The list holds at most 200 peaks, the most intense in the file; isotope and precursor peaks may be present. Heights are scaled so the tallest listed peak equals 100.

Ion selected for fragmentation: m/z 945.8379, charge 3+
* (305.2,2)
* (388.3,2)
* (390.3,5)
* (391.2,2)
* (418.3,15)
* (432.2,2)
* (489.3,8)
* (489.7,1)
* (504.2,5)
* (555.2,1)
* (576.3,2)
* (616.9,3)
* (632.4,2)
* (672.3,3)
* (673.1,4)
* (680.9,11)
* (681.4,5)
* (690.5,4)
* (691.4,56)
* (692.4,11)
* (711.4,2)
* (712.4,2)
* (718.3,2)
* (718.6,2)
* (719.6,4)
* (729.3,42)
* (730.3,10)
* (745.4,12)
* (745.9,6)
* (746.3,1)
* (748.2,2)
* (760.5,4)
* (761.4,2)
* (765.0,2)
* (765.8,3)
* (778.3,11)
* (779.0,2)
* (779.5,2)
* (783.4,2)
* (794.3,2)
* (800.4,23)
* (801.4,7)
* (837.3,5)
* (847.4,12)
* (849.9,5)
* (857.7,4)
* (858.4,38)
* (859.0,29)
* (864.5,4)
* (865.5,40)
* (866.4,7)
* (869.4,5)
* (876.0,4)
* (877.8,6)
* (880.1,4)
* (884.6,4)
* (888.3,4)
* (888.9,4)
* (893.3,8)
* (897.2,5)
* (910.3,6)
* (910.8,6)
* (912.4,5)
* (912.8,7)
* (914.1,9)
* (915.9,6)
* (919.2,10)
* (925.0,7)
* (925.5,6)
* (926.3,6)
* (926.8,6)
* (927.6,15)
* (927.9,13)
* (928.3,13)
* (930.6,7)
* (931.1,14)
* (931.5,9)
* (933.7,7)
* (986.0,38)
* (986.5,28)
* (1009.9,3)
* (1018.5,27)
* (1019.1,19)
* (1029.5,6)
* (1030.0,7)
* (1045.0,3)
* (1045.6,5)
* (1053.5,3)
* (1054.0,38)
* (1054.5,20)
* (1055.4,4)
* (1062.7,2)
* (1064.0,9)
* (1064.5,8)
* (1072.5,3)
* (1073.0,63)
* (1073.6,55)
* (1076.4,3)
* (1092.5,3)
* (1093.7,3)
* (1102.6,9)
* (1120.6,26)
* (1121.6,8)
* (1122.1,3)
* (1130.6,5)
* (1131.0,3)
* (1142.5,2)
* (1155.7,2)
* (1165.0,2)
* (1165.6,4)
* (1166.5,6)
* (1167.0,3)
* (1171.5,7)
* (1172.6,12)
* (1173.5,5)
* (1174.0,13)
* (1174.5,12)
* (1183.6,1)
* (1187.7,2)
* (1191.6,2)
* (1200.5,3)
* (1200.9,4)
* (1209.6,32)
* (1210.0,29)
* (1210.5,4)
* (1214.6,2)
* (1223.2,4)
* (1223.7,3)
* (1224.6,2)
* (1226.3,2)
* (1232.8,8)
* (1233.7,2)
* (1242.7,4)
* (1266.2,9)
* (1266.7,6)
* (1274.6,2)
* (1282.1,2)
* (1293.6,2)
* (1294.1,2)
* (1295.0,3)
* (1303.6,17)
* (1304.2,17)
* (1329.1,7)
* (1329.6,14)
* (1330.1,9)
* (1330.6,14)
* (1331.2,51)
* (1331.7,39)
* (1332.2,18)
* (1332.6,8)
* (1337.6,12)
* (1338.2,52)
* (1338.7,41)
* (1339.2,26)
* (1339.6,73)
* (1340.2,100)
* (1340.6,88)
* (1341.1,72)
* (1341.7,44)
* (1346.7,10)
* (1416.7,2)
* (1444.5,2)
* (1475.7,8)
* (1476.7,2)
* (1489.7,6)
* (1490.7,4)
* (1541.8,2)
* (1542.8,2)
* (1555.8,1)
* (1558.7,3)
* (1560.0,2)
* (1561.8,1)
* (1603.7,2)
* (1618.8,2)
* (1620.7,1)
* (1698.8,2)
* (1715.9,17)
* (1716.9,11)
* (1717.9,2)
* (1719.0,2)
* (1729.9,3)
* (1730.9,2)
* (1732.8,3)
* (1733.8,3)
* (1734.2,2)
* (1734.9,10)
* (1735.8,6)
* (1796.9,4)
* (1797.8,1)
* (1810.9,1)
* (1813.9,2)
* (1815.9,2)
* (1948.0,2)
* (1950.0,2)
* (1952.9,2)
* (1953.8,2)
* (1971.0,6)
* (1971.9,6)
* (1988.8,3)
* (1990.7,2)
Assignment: (tmtpro)-LASDSSPGTPEEQK(tmtpro)APQLTDR
ID confidence: almost certain, 99%
Alternative assignments: none close
Mods: a TMTpro tag on the N-terminus and a TMTpro tag on K14 | Elemental formula: C108[13C]14H201N29[15N]4O43 | Backbone bonds with an ion: 16 of 20 | Protein match: Putative two-component system response regulator (KY5_2103c, A0A291Q5W1) | Protein positions: 177-197 | Taxon: Streptomyces formicae | Precursor neutral mass: 2834.492 Da | Residues whose order the peaks leave open: P7-T9, P10-E11, T19-D20
Interpreted peaks: y17^2 = 1073.0, b4 = 691.4, b20^2 = 1331.2, y6 = 729.3, b6 = 865.5, b15^2 = 1054.0, y12^2 = 858.4, y15^2 = 986.0, y20^2 = 1209.6, b14^2 = 1018.5, b9 = 1120.6, y7 = 800.4, y12 = 1715.9, b1 = 418.3, y19^2 = 1174.0, y10^2 = 745.4, b6-18 = 847.4, y9^2 or y16-18^3 = 680.9, b5 = 778.3, y12 M+1 = 1716.9, b4 M+1 = 692.4, y6 M+1 = 730.3, b11 = 1346.7, b16^2 or b9-18 = 1102.6, y17-17^2 or y17-18^2 = 1064.5, b12 = 1475.7, b9 M+1 = 1121.6, b2 = 489.3, y8 = 1232.8, b6 M+1 = 866.4, y7 M+1 = 801.4, y16^2 = 1029.5, y15 = 1971.0, y15 M+1 = 1971.9, y4 = 504.2, a1 = 390.3, y18^2 = 1130.6, b5-18 = 760.5, b18^2 = 1223.2, y6-17 = 712.4, b12 M+1 = 1476.7, b3 = 576.3, y5 = 632.4, y8 M+1 = 1233.7, b5-18 M+1 = 761.4

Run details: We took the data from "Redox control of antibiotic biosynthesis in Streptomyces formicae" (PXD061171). Source organism: Streptomyces formicae. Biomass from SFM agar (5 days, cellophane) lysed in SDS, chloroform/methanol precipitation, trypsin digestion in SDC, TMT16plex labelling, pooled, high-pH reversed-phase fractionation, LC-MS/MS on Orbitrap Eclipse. Conditions of this sample: material: whole-cell biomass; medium: SFM agar; time: 5 days growth. The digest was prepared with trypsin. Data were collected with CID fragmentation on Orbitrap Eclipse. Expect fragment mass errors of up to 0.5 m/z.